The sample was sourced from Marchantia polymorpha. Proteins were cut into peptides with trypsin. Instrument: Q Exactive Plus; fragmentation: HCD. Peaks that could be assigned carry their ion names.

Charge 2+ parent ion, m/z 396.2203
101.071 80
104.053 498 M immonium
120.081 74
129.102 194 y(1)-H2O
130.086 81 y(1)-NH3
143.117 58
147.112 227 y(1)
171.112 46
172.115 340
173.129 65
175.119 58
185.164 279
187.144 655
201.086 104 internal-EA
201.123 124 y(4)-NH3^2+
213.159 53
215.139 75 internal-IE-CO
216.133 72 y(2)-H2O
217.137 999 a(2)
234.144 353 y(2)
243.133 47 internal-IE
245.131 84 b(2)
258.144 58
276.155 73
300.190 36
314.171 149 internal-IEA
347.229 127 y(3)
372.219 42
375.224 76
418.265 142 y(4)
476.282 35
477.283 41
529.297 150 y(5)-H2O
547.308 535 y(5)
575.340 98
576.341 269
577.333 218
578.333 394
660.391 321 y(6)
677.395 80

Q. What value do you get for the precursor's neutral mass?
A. With 1.00728 as the proton mass, (m/z − 1.00728) × 2 = 790.426 Da.

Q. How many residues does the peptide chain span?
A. 7 residues.

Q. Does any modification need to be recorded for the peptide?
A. No, none.

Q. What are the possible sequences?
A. MIEALSK
Certainty: high